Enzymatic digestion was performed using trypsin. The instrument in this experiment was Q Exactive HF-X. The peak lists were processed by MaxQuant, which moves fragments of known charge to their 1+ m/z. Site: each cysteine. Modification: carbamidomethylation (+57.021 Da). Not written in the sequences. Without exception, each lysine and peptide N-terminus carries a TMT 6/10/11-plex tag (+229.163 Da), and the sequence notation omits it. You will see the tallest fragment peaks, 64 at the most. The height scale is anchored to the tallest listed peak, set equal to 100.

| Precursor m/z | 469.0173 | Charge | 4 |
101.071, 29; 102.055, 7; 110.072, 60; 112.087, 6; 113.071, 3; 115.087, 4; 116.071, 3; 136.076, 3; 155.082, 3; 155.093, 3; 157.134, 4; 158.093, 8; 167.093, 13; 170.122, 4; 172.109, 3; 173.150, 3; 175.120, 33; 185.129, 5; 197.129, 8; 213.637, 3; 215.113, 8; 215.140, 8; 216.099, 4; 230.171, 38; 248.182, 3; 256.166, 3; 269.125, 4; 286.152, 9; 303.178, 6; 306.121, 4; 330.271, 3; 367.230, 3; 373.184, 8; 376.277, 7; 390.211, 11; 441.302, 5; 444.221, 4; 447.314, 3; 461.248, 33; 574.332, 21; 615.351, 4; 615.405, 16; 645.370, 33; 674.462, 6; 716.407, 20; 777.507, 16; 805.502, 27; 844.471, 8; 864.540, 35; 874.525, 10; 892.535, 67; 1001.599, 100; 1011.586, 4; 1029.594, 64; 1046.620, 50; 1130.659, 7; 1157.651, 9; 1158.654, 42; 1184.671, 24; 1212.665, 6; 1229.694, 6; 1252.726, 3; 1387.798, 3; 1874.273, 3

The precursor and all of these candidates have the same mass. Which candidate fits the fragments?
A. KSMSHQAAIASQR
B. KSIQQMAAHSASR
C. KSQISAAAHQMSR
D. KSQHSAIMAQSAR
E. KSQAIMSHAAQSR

The answer is A.

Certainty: 99%
Identified fragments:
101.07: Q immonium
110.07: H immonium
112.09: R-NH3 immonium
157.13: internal-AI-CO
158.09: y(1)-NH3
175.12: y(1)
185.13: internal-AI
216.10: internal-SQ
230.17: tag ion
256.17: internal-AAI
286.15: y(2)-NH3
303.18: y(2)
373.18: y(3)-NH3
390.21: y(3)
444.22: y(4)-NH3
461.25: y(4)
574.33: y(5)
645.37: y(6)
674.46: b(2)
716.41: y(7)
777.51: a(3)
805.50: b(3)
844.47: y(8)
864.54: a(4)
874.53: b(4)-H2O
892.54: b(4)
1001.60: a(5)
1011.59: b(5)-H2O
1029.59: b(5)
1157.65: b(6)